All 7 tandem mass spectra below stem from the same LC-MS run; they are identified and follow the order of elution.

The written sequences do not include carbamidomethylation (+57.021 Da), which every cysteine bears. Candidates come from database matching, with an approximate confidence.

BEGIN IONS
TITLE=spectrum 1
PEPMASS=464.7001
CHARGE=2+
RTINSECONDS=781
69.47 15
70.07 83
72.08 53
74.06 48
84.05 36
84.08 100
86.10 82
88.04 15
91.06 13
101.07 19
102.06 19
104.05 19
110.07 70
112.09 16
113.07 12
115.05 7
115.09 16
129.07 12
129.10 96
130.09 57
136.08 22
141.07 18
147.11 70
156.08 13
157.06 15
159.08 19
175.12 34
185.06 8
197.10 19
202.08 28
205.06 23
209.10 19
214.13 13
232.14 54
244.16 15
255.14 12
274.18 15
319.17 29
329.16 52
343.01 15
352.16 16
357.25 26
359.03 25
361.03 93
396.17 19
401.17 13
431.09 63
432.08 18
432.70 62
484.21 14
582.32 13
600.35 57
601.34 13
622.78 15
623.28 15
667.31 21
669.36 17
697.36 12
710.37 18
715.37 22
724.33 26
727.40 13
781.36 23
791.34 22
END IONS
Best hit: M[Oxidation]GGGGSFGSR
Confidence: fairly confident, 90%
Calculated monoisotopic mass: 927.3869 Da
Fragment matches: 104.05 immonium M, 112.09 immonium R-17, 141.07 b2-64, 175.12 y1, 205.06 b2, 319.17 y3, 432.70 precursor-64^2+, 667.31 y7, 724.33 y8, 781.36 y9

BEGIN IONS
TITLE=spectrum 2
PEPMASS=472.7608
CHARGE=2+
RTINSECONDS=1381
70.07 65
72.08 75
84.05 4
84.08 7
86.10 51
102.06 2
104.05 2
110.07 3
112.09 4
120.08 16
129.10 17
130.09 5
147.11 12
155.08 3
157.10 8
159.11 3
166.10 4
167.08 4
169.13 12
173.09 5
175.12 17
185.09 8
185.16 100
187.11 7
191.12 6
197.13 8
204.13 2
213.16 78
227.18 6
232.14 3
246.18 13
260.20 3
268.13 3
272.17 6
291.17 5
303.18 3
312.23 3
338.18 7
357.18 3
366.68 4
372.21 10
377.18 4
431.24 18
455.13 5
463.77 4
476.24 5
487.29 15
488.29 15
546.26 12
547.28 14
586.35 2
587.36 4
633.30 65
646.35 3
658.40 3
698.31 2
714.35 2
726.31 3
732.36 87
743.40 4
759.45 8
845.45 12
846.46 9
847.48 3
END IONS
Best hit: VLVSDQAGR
Confidence: confident, 99%
Calculated monoisotopic mass: 943.5087 Da
Fragment matches: 72.08 immonium V, 84.05 immonium Q-17, 86.10 immonium L/I, 112.09 immonium R-17, 159.11 internal VS-28, 175.12 y1, 185.16 a2, 187.11 internal VS, 213.16 b2, 232.14 y2, 303.18 y3, 312.23 b3, 366.68 y7^2+, 431.24 y4, 546.26 y5, 633.30 y6, 714.35 y7-18, 732.36 y7, 845.45 y8

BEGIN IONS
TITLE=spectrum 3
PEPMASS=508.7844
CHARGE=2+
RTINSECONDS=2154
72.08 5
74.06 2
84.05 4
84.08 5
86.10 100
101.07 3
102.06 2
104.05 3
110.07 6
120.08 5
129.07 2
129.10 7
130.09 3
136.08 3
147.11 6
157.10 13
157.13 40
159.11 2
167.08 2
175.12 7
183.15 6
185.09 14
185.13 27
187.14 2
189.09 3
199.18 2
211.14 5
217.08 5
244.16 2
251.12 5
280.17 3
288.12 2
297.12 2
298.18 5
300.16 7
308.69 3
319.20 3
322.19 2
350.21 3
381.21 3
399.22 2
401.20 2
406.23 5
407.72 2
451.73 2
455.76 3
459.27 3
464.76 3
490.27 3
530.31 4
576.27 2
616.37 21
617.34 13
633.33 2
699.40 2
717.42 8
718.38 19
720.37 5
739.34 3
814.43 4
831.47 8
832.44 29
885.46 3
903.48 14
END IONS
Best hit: LADTPLSTAK
Confidence: confident, 99%
Calculated monoisotopic mass: 1015.5550 Da
Fragment matches: 74.06 immonium T, 84.08 immonium K-17, 86.10 immonium L/I, 129.10 y1-18, 130.09 y1-17, 147.11 y1, 157.13 a2, 183.15 internal PL-28, 185.13 b2, 189.09 internal ST, 211.14 internal PL, 217.08 internal DT, 280.17 internal PLS-18, 298.18 internal PLS, 300.16 b3, 308.69 y6^2+, 319.20 y3, 350.21 y7-18^2+, 399.22 internal TPLS, 401.20 b4, 406.23 y4, 407.72 y8-18^2+, 616.37 y6, 699.40 y7-18, 717.42 y7, 814.43 y8-18, 832.44 y8, 885.46 y9-18, 903.48 y9

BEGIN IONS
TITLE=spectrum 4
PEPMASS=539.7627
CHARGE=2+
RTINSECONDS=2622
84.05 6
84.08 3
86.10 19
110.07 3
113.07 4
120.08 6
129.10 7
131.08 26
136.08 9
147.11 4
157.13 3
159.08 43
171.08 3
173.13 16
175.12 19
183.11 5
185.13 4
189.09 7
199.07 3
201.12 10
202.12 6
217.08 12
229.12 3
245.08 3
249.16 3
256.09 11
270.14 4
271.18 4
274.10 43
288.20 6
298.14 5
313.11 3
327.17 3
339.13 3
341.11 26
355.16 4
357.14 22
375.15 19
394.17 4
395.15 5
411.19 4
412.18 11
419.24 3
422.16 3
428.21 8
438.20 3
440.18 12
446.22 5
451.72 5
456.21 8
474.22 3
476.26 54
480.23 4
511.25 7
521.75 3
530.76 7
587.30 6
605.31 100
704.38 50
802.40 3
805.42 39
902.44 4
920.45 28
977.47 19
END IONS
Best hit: TGDTVEGMIR
Confidence: confident, 99%
Calculated monoisotopic mass: 1077.5125 Da
Fragment matches: 84.05 immonium E-18, 86.10 immonium L/I, 131.08 a2, 159.08 b2, 173.13 internal TV-28, 175.12 y1, 183.11 internal TV-18, 189.09 internal DT-28, 199.07 internal DT-18, 201.12 internal TV, 217.08 internal DT, 229.12 internal VE, 256.09 b3-18, 271.18 y2-17, 274.10 b3, 288.20 y2, 357.14 b4-18, 375.15 b4, 419.24 y3, 446.22 a5, 451.72 y8-18^2+, 456.21 b5-18, 474.22 b5, 476.26 y4, 480.23 y9-18^2+, 530.76 precursor-18^2+, 587.30 y5-18, 605.31 y5, 704.38 y6, 805.42 y7, 902.44 y8-18, 920.45 y8, 977.47 y9

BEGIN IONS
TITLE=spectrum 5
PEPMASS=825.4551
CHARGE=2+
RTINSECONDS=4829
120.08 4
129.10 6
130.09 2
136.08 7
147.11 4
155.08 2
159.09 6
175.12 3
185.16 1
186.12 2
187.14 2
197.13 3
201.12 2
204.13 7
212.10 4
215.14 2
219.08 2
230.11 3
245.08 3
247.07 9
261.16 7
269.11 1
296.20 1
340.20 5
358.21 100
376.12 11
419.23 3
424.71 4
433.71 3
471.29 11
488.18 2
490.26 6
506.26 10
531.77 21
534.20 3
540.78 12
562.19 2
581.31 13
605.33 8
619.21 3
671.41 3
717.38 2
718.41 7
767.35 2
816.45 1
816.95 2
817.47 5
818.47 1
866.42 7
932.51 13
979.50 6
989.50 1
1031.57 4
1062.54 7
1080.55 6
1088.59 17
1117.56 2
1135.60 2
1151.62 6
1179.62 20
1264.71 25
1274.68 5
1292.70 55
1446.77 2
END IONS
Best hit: RASMFSSVITVIPGGK
Confidence: confident, 99%
Calculated monoisotopic mass: 1648.8971 Da
Fragment matches: 120.08 immonium F, 129.10 y1-18, 130.09 y1-17, 147.11 y1, 155.08 internal PG, 186.12 y2-18, 187.14 internal IT-28, 197.13 internal IT-18, 201.12 internal TV, 204.13 y2, 212.10 internal PGG, 215.14 internal IT, 219.08 internal SM, 261.16 y3, 340.20 y4-18, 358.21 y4, 424.71 b8-18^2+, 433.71 b8^2+, 471.29 y5, 490.26 b9^2+, 531.77 b10-18^2+, 540.78 b10^2+, 581.31 b11-18^2+, 671.41 y7, 767.35 b7, 816.45 precursor-18^2+, 816.95 precursor-18^2+ 13C, 866.42 b8, 979.50 b9, 1062.54 b10-18, 1080.55 b10, 1151.62 a11, 1179.62 b11, 1264.71 a12, 1274.68 b12-18, 1292.70 b12, 1446.77 b14
Likely co-fragmented peptide: MDEWGVDVIVSGSQK (2+), giving 247.07 b2, 376.12 b3, 419.23 y4, 506.26 y5, 562.19 b4, 605.33 y6, 619.21 b5, 718.41 y7, 817.47 y8, 932.51 y9, 1031.57 y10, 1088.59 y11

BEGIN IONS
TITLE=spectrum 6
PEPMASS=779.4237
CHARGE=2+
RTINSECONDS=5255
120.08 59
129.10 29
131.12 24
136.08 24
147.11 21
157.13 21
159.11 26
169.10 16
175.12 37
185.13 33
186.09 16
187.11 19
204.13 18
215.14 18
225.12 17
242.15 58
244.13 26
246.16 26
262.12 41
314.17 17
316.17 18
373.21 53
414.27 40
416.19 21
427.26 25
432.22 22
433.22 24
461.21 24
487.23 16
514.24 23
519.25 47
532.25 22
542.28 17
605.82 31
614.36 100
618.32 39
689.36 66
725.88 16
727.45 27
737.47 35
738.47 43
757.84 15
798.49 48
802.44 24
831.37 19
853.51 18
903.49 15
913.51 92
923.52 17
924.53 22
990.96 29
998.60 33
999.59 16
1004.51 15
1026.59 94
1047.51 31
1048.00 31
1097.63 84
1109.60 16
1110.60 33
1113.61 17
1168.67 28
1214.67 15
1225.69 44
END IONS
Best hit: FGGAGAALDALPSLAAR
Confidence: confident, 99%
Calculated monoisotopic mass: 1556.8311 Da
Fragment matches: 120.08 immonium F, 175.12 y1, 186.09 internal GGA, 246.16 y2, 262.12 b3, 433.22 a6, 461.21 b6, 514.24 b7-18, 532.25 b7, 614.36 y6, 727.45 y7, 798.49 y8, 913.51 y9, 1026.59 y10, 1097.63 y11, 1168.67 y12, 1225.69 y13

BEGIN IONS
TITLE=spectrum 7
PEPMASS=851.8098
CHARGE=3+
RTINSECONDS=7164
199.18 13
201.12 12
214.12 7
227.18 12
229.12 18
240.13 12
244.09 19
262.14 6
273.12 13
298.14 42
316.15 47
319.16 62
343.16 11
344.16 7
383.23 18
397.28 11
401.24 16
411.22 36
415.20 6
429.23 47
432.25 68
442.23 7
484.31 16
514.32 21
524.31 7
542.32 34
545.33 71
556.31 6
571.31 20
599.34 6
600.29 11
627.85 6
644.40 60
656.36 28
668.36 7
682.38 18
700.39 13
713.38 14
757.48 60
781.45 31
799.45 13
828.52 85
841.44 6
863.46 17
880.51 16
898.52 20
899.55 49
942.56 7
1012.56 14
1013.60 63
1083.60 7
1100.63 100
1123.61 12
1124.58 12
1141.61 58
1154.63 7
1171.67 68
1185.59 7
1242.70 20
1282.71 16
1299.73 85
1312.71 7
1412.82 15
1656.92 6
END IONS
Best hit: LDSLLGTVVNELGAASNAALVIIGDK
Confidence: confident, 99%
Calculated monoisotopic mass: 2552.4061 Da
Fragment matches: 199.18 internal LL-28, 201.12 a2, 214.12 internal VN, 227.18 internal LL, 229.12 b2, 244.09 internal NE, 262.14 y2, 273.12 internal ASN, 298.14 b3-18, 316.15 b3, 319.16 y3, 343.16 internal VNE, 344.16 internal AASN, 397.28 internal ALVI, 401.24 a4, 411.22 b4-18, 429.23 b4, 432.25 y4, 442.23 internal VVNE, 514.32 a5, 524.31 b5-18, 542.32 b5, 545.33 y5, 599.34 b6, 644.40 y6, 682.38 b7-18, 700.39 b7, 757.48 y7, 781.45 b8-18, 799.45 b8, 828.52 y8, 880.51 b9-18, 898.52 b9, 899.55 y9, 1012.56 b10, 1013.60 y10, 1083.60 y11-17, 1100.63 y11, 1123.61 b11-18, 1124.58 b11-17, 1141.61 b11, 1154.63 y12-17, 1171.67 y12, 1242.70 y13, 1282.71 y14-17, 1299.73 y14, 1412.82 y15

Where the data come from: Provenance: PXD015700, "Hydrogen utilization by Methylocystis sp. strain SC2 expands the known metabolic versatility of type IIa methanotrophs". This one is from Methylocystis hydrogenophila. Conditions of this sample: strain: SC2; material: cells. Proteins were subjected to digestion with trypsin. Mass spectrometer: Q Exactive.